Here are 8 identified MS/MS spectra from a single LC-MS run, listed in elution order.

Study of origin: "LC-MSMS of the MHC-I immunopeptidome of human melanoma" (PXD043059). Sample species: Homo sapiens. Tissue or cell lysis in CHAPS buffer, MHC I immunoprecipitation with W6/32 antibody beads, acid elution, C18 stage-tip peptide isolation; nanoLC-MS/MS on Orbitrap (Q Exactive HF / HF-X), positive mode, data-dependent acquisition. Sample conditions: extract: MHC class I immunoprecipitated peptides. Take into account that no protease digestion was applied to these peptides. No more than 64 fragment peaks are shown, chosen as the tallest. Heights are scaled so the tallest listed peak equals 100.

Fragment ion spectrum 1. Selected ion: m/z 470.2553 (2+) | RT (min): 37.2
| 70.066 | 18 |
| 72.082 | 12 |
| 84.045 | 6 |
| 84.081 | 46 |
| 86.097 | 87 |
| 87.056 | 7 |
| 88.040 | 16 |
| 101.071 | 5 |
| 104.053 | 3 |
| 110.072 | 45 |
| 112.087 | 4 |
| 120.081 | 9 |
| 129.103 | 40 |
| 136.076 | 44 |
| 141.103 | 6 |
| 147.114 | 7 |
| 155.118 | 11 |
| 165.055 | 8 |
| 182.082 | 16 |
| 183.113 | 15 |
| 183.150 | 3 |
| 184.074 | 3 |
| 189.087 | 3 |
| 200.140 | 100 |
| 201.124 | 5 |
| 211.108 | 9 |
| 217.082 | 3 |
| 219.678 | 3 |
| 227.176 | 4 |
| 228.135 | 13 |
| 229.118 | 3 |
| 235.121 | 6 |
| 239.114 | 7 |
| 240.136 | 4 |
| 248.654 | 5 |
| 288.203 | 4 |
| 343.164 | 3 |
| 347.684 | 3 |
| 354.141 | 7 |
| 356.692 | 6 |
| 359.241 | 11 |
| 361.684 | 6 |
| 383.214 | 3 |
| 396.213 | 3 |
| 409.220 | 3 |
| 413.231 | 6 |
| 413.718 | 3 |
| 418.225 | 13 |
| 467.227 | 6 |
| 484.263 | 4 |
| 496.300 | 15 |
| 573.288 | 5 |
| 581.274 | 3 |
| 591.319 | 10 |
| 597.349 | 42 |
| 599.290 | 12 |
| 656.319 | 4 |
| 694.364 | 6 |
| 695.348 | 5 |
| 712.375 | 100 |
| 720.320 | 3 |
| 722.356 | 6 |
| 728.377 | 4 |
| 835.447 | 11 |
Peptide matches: {"NIDTHARL": "very strong, 99%"}
Theoretical neutral mass: 938.4934 Da
Identified fragments: immonium L/I = 86.097 | a1 = 87.056 | immonium D = 88.040 | immonium H = 110.072 | immonium R-NH3 = 112.087 | internal-DT-CO = 189.087 | a2 = 200.140 | internal-ID-CO = 201.124 | b2-NH3 = 211.108 | internal-DT = 217.082 | b2 = 228.135 | internal-ID = 229.118 | internal-TH = 239.114 | y4++ = 248.654 | y2 = 288.203 | b3 = 343.164 | y6-H2O++ = 347.684 | internal-DTH = 354.141 | y6++ = 356.692 | y3 = 359.241 | y7++ = 413.231 | internal-IDTH = 467.227 | y4 = 496.300 | b5 = 581.274 | y5 = 597.349 | y6-H2O = 694.364 | y6-NH3 = 695.348 | y6 = 712.375

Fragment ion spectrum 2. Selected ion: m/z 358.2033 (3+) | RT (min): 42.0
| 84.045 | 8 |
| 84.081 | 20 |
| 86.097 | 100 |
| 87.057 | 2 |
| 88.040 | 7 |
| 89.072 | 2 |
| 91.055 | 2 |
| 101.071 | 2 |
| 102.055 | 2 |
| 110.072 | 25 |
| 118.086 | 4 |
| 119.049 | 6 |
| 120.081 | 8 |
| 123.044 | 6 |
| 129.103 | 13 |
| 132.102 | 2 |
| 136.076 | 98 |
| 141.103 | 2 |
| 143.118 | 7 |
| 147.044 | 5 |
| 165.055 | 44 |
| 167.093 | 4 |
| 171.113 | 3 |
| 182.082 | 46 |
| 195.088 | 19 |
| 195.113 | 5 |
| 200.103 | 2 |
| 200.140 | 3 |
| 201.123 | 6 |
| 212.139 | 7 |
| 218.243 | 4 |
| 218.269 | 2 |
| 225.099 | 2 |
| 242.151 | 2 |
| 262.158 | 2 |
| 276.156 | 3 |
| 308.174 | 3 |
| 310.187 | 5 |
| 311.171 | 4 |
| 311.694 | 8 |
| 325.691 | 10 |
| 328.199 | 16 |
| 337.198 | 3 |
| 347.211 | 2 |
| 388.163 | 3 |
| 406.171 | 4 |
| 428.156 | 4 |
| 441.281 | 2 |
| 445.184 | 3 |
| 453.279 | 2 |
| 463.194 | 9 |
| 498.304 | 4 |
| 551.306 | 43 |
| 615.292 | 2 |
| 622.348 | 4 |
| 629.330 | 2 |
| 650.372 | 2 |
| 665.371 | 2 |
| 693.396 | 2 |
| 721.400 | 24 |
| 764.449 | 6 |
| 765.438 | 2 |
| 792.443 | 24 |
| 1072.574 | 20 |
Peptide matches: {"SLRGHVAAVY": "very strong, 99%"}
Theoretical neutral mass: 1071.5825 Da
Identified fragments: immonium L/I = 86.097 | immonium H = 110.072 | immonium Y = 136.076 | internal-VA-CO = 143.118 | internal-GH-CO = 167.093 | internal-VA = 171.113 | y1 = 182.082 | internal-GH = 195.088 | b2 = 201.123 | internal-VAA = 242.151 | b5++ = 276.156 | internal-HVA = 308.174 | b6++ = 325.691 | b5 = 551.306 | b6 = 650.372 | a8 = 764.449 | b8 = 792.443

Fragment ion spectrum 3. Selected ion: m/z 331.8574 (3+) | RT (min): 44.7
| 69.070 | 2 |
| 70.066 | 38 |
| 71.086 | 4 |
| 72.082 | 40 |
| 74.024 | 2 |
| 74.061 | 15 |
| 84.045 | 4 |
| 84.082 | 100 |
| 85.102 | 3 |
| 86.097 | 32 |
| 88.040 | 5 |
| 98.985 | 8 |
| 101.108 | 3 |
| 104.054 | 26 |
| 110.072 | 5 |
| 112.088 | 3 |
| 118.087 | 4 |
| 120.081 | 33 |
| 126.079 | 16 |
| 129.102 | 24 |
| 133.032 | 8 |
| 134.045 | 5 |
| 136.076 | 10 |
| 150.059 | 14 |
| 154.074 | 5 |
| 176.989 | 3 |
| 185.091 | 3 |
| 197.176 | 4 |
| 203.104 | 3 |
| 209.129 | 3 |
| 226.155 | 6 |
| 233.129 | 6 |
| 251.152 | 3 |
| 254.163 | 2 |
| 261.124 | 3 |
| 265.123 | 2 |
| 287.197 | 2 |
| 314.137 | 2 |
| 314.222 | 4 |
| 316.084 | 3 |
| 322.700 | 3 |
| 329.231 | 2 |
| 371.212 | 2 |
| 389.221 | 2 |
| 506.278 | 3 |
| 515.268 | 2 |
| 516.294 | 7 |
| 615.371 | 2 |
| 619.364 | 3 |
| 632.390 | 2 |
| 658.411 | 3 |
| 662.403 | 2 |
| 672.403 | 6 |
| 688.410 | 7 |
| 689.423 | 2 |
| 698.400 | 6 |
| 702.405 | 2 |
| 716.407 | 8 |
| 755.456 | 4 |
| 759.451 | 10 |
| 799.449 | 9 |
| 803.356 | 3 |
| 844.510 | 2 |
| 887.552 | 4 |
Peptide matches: {"KPYVRVTM": "very strong, 99%"}
Theoretical neutral mass: 992.5477 Da
Identified fragments: immonium P = 70.066 | immonium V = 72.082 | immonium T = 74.061 | immonium K-NH3 = 84.082 | a1 = 101.108 | immonium M = 104.054 | immonium R-NH3 = 112.088 | immonium Y = 136.076 | y1 = 150.059 | b2-NH3 = 209.129 | b2 = 226.155 | b5++ = 322.700 | b3-H2O = 371.212 | b3 = 389.221 | y4 = 506.278 | internal-PYVR = 516.294 | b7 = 844.510

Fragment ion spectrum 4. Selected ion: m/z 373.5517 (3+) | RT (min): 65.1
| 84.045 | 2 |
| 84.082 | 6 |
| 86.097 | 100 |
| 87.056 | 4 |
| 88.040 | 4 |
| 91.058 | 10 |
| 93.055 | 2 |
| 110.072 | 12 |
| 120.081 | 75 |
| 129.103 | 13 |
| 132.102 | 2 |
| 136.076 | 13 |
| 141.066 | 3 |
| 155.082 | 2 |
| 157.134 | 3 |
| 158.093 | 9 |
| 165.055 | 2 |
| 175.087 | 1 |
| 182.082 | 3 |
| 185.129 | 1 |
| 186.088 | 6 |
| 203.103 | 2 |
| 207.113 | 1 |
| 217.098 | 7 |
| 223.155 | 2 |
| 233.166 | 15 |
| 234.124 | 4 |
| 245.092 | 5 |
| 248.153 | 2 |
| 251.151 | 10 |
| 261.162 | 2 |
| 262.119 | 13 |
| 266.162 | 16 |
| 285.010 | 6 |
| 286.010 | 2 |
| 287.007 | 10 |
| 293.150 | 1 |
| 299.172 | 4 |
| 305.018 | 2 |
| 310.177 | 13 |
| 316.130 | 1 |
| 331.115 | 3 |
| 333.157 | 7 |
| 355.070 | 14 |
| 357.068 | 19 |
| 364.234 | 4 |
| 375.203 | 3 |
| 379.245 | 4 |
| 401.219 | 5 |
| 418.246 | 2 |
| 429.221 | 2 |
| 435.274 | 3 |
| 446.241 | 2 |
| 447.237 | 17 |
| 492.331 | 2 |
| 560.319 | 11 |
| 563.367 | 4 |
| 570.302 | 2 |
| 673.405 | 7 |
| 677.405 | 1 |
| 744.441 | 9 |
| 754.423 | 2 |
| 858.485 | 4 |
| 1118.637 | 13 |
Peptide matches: {"LFNAIIHKY": "very strong, 99%"}
Theoretical neutral mass: 1117.6284 Da
Identified fragments: immonium K-NH3 = 84.082 | immonium L/I = 86.097 | immonium N = 87.056 | immonium H = 110.072 | immonium F = 120.081 | immonium Y = 136.076 | internal-AI-CO = 157.134 | internal-NA-CO = 158.093 | y1 = 182.082 | internal-AI = 185.129 | internal-NA = 186.088 | internal-IH-CO = 223.155 | a2 = 233.166 | internal-FN-CO = 234.124 | internal-IH = 251.151 | b2 = 261.162 | internal-FN = 262.119 | internal-HK = 266.162 | y2-NH3 = 293.150 | internal-NAI = 299.172 | y2 = 310.177 | internal-FNA = 333.157 | internal-IIH = 364.234 | b3 = 375.203 | internal-IHK = 379.245 | a4 = 418.246 | internal-AIIH = 435.274 | b4 = 446.241 | y3 = 447.237 | internal-IIHK = 492.331 | y4 = 560.319 | y5 = 673.405 | y6 = 744.441 | y7 = 858.485 | p = 1118.637

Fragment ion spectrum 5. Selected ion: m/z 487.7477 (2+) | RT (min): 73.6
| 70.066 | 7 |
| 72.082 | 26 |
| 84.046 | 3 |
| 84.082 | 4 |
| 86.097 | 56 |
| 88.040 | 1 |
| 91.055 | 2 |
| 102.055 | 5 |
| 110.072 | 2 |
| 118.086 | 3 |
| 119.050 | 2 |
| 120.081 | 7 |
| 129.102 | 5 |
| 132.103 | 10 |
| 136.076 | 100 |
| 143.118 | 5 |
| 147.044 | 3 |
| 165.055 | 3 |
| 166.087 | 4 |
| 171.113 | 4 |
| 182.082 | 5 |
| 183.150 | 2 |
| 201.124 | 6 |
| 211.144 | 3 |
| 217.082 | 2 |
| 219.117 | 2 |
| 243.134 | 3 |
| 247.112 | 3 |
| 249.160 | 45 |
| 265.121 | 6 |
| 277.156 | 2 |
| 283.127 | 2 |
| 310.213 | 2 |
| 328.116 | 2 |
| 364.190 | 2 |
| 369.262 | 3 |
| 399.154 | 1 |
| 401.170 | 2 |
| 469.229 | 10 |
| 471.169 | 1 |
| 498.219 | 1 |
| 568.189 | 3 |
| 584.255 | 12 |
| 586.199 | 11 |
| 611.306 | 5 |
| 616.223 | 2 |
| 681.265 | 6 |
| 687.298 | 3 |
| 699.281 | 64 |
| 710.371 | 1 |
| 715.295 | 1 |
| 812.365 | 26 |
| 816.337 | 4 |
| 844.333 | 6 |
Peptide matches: {"VADDPIVM[Oxidation]V": "very strong, 99%"}
Theoretical neutral mass: 973.4790 Da
Identified fragments: immonium P = 70.066 | immonium V = 72.082 | immonium L/I = 86.097 | immonium D = 88.040 | y1 = 118.086 | a2 = 143.118 | b2 = 171.113 | y2-CH4SO = 201.124 | y2-H2O = 247.112 | y2 = 265.121 | internal-PIV = 310.213 | internal-DDP = 328.116 | y3 = 364.190 | internal-ADDP = 399.154 | b4 = 401.170 | b5 = 498.219 | b6 = 611.306 | b7 = 710.371

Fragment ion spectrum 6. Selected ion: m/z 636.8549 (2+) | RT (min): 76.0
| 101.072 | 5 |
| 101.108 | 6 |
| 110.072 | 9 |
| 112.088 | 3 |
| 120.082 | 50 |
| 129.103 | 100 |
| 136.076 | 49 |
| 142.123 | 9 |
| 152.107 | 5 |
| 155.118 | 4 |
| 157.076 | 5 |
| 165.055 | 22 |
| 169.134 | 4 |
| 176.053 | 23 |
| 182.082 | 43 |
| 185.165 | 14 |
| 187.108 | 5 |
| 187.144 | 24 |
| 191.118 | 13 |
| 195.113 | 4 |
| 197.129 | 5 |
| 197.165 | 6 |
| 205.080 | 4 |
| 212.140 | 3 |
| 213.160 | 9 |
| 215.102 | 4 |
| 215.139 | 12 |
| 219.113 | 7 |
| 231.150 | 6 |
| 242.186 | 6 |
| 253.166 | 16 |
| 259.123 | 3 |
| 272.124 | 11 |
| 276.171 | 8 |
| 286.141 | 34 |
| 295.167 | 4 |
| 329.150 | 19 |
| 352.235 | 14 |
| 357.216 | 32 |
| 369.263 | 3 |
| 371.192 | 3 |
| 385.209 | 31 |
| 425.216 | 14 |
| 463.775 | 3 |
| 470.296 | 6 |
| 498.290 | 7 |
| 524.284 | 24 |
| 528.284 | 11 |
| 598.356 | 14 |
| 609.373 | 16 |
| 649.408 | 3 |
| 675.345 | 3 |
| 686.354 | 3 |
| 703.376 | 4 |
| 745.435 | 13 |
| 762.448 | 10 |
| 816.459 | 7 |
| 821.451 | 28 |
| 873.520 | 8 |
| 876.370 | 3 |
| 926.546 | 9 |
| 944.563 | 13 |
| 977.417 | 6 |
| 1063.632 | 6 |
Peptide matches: {"KLQEVFKAFY": "very strong, 99%"}
Theoretical neutral mass: 1271.6914 Da
Identified fragments: immonium Q = 101.072 | a1 = 101.108 | immonium F = 120.082 | immonium Y = 136.076 | y1 = 182.082 | b2 = 242.186 | y2 = 329.150 | b3-H2O = 352.235 | internal-LQE = 371.192 | b8-H2O++ = 463.775 | y4 = 528.284 | b5 = 598.356 | y5 = 675.345 | b6 = 745.435 | b7 = 873.520 | b8-H2O = 926.546 | b8 = 944.563

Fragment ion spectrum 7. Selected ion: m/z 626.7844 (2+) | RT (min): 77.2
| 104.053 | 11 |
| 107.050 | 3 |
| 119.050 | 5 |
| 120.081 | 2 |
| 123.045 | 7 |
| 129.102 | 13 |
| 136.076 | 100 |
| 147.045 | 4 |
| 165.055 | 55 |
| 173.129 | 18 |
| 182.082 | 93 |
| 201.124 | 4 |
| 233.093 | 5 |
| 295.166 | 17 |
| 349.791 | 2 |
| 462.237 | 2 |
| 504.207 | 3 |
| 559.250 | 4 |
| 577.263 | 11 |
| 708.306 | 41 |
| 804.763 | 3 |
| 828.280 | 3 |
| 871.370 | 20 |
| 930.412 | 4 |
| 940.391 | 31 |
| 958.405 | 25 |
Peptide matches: {"KFADDMYSLY": "very strong, 99%"}
Theoretical neutral mass: 1251.5482 Da
Identified fragments: immonium M = 104.053 | immonium F = 120.081 | immonium Y = 136.076 | internal-SL-CO = 173.129 | y1 = 182.082 | internal-SL = 201.124 | y2 = 295.166 | b4 = 462.237 | b5-H2O = 559.250 | b5 = 577.263 | b6 = 708.306 | b7 = 871.370 | a8 = 930.412 | b8-H2O = 940.391 | b8 = 958.405

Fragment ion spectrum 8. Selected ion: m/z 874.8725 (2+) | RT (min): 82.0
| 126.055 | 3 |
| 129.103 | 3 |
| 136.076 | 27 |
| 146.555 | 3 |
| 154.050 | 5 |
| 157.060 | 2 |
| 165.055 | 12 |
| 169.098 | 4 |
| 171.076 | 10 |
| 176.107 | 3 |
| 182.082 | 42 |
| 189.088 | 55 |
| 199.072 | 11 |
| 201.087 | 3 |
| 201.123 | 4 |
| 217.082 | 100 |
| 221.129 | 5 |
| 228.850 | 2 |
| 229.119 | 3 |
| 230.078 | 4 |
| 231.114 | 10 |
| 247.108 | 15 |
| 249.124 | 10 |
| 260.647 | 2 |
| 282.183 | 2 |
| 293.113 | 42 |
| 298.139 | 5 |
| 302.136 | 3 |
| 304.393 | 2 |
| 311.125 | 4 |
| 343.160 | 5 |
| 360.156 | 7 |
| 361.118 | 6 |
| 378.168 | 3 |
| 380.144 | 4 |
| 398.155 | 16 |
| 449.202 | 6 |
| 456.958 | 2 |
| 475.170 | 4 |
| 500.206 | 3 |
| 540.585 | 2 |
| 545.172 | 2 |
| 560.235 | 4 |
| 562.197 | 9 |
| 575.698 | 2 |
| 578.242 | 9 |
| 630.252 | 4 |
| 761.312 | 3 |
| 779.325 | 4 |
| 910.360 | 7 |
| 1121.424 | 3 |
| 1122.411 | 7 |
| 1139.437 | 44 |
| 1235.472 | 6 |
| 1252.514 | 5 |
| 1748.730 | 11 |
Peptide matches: {"FTEAESNMNDLVSEY": "very strong, 99%"}
Theoretical neutral mass: 1747.7247 Da
Identified fragments: immonium Y = 136.076 | y1 = 182.082 | internal-ES-CO = 189.088 | internal-ES-H2O = 199.072 | internal-EA = 201.087 | internal-DL-CO = 201.123 | internal-ES = 217.082 | a2 = 221.129 | internal-DL = 229.119 | internal-ND = 230.078 | b2-H2O = 231.114 | b2 = 249.124 | y2-H2O = 293.113 | internal-TEA = 302.136 | y2 = 311.125 | internal-NDL = 343.160 | b3-H2O = 360.156 | internal-MND = 361.118 | b3 = 378.168 | y3-H2O = 380.144 | y3 = 398.155 | b4 = 449.202 | b5-H2O = 560.235 | b5 = 578.242 | b7-H2O = 761.312 | b7 = 779.325 | b8 = 910.360 | b10-H2O = 1121.424 | b10-NH3 = 1122.411 | b10 = 1139.437 | b11-NH3 = 1235.472 | b11 = 1252.514 | p = 1748.730